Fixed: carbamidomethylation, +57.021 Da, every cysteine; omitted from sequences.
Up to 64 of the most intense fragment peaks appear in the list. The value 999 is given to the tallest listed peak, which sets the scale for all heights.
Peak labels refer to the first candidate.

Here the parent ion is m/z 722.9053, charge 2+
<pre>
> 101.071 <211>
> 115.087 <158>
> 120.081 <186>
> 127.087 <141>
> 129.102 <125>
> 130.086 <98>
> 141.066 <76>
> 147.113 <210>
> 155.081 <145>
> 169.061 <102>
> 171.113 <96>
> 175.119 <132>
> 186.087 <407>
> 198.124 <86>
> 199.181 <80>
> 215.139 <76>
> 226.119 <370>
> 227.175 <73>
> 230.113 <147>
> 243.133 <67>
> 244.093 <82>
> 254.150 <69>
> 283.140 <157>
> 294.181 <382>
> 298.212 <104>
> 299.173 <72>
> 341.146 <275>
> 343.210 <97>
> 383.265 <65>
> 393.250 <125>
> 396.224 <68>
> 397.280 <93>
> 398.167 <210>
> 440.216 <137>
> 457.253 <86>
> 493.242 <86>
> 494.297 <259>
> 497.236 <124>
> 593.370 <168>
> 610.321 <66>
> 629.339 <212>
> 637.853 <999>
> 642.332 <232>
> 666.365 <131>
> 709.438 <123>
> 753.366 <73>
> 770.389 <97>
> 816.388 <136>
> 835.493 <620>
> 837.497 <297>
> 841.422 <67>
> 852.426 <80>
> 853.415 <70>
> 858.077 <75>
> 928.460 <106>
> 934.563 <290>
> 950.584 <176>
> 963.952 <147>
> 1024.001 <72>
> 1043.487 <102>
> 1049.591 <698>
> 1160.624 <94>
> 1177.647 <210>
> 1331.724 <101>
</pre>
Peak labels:
147.113  y1 +K
294.181  y2 +F
393.250  y3 +V
593.370  y5 +IS
835.493  y7 +LE
934.563  y8 +V
1049.591  y9 +D
1177.647  y10 +Q
637.853  y11++ +P
1331.724  y12 +G
666.365  y12++
171.113  b2 +IG
396.224  b4 +PQ
610.321  b6 +DV
129.102  y1-H2O
130.086  y1-NH3
1160.624  y10-NH3
629.339  y11-NH3++
493.242  b5-H2O
127.087  internal GP-CO
155.081  internal GP
198.124  internal PQ-CO
215.139  internal LE-CO
226.119  internal PQ
243.133  internal LE
244.093  internal QD
283.140  internal GPQ
341.146  internal PQD
398.167  internal GPQD
440.216  internal PQDV
101.071  immonium Q
120.081  immonium F
Candidate: IGPQDVLEISVFK
Est. probability: 99%
Mods: none
Elemental formula: C67H109N15O20
Monoisotopic mass: 1443.7973 Da
Precursor error: -0.9 ppm
Cleavages seen: 10 of 12
Source protein: Polysaccharide export protein (LMG27198_01400, A0A9W6LQ41)

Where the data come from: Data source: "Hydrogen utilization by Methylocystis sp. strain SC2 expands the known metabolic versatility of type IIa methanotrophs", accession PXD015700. The biological material was derived from Methylocystis hydrogenophila. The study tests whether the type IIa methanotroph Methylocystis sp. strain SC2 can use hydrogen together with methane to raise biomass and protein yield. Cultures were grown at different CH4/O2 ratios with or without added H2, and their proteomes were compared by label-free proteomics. Proteins were digested with trypsin. Spectra were acquired on Q Exactive.